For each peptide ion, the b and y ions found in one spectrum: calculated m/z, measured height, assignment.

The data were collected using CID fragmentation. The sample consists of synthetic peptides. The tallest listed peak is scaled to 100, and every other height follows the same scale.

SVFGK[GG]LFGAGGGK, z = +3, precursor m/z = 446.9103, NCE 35
187.108 7 b2
297.156 4 y7^2
318.177 4 y4
334.176 1 b3
353.698 1 y8^2
373.713 2 b6^2
389.214 2 y5
474.767 1 y9^2
503.277 7 y10^2
511.277 1 b9^2
576.812 100 y11^2
593.304 3 y7
746.420 2 b6

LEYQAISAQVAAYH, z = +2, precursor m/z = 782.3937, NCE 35
243.134 3 b2
319.140 5 y2
390.177 24 y3
406.197 4 b3
461.214 16 y4
534.256 6 b4
560.283 15 y5
605.293 21 b5
661.330 29 y12^2
688.341 15 y6
718.377 37 b6
759.378 29 y7
805.409 6 b7
846.410 100 y8
876.446 7 b8
959.495 47 y9
1004.505 7 b9
1030.532 35 y10
1103.573 13 b10
1158.590 9 y11
1174.610 30 b11
1245.647 4 b12
1321.654 4 y12
1408.711 3 b13

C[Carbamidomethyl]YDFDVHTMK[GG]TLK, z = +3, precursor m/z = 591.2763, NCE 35
260.197 7 y2
324.101 10 b2
361.245 2 y3
418.239 1 y6^2
439.128 12 b3
469.179 9 b7^2
486.768 11 y7^2
519.703 3 b8^2
536.303 100 y8^2
585.223 5 b9^2
603.382 3 y4
667.350 32 y10^2
701.224 33 b5
724.864 84 y11^2
734.423 6 y5
800.292 4 b6
806.395 19 y12^2
813.358 3 b12^2
835.471 20 y6
972.530 3 y7

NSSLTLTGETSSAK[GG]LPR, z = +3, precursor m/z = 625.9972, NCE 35
202.082 15 b2
272.172 20 y2
289.114 3 b3
314.200 5 y4^2
349.719 5 y5^2
385.256 23 y3
393.235 8 y6^2
402.198 5 b4
436.751 7 y7^2
487.275 13 y8^2
503.246 6 b5
551.796 6 y9^2
580.307 34 y10^2
616.330 21 b6
627.394 2 y4
630.831 6 y11^2
687.373 33 y12^2
698.431 11 y5
717.378 4 b7
737.897 98 y13^2
746.368 8 b14^2
774.399 4 b8
785.463 23 y6
794.439 62 y14^2
802.910 3 b15^2
837.955 100 y15^2
851.436 2 b16^2
872.495 12 y7
881.471 11 y16^2
903.442 3 b9
973.543 5 y8
1004.490 1 b10
1091.521 2 b11
1102.585 1 y9